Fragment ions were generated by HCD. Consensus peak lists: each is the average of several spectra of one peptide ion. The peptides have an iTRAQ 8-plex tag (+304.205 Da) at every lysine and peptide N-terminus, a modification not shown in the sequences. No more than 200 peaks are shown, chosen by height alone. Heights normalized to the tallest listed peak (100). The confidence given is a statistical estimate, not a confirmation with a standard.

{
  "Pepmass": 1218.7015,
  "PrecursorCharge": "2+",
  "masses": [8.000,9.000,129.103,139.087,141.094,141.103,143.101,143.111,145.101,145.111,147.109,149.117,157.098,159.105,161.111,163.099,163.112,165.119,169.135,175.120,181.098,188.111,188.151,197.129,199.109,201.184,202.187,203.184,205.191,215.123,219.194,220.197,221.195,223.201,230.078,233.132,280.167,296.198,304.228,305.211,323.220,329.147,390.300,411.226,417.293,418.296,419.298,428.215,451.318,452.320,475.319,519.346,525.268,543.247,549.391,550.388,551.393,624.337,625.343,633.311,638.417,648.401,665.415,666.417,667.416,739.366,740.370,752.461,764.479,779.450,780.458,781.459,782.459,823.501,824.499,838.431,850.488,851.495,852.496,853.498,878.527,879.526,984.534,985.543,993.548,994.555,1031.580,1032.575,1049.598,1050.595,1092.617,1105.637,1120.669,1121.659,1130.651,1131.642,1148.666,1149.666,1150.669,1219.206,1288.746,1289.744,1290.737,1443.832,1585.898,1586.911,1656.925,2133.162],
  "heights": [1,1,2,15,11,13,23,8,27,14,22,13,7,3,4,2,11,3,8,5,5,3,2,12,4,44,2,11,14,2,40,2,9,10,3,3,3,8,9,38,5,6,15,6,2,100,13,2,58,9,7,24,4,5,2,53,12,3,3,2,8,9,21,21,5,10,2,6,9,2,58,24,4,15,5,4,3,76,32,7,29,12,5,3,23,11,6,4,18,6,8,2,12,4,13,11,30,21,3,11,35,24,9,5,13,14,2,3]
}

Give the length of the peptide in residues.
17 residues in total.

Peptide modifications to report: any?
Yes - deamidation on N12.

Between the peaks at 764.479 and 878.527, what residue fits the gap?
They sit 114.048 apart, and that matches asparagine (N) (residue mass 114.043).

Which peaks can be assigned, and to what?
[(169.135, "internal VP-CO"), (181.098, "internal PT-H2O"), (197.129, "internal VP"), (199.109, "internal PT"), (230.078, "internal N[Deamidated]N"), (296.198, "internal VPV"), (305.211, "whole tag"), (329.147, "internal VN[Deamidated]N"), (390.300, "a1"), (411.226, "internal PVVN[Deamidated]"), (418.296, "b1"), (419.298, "b1 isotope"), (428.215, "internal VVN[Deamidated]N"), (451.318, "y1"), (452.320, "y1 isotope"), (519.346, "b2"), (525.268, "internal PVVN[Deamidated]N"), (550.388, "y2"), (551.393, "y2 isotope"), (624.337, "internal PVVN[Deamidated]NV"), (638.417, "a3"), (648.401, "b3-H2O"), (665.415, "y3"), (666.417, "b3"), (667.416, "b3 isotope"), (752.461, "a4"), (764.479, "y4"), (780.458, "b4"), (781.459, "b4 isotope"), (782.459, "b4 2nd isotope"), (823.501, "a5"), (824.499, "a5 isotope"), (851.495, "b5"), (852.496, "b5 isotope"), (853.498, "b5 2nd isotope"), (878.527, "y5"), (879.526, "y5 isotope"), (993.548, "y6"), (994.555, "y6 isotope"), (1031.580, "b7-H2O"), (1032.575, "b7-H2O isotope"), (1049.598, "b7"), (1050.595, "b7 isotope"), (1092.617, "y7"), (1120.669, "a8"), (1121.659, "a8 isotope"), (1130.651, "b8-H2O"), (1131.642, "b8-H2O isotope"), (1148.666, "b8"), (1149.666, "b8 isotope"), (1150.669, "b8 2nd isotope"), (1288.746, "y9"), (1289.744, "y9 isotope"), (1290.737, "y9 2nd isotope"), (1443.832, "b11"), (1585.898, "y12"), (1586.911, "y12 isotope"), (1656.925, "y13")]

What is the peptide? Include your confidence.
ITFNAPTVPVVN[Deamidated]NVDVK [0.95]

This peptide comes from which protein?
Malonyl CoA-acyl carrier protein transacylase (fabD, P0AAI9), residues 219 to 235.

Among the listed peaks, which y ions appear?
y1, y2, y3, y4, y5, y6, y7, y9, y12 and y13.

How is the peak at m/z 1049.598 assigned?
Peak m/z 1049.598 -> b7: the first 7 residues (ITFNAPT), charge 1+.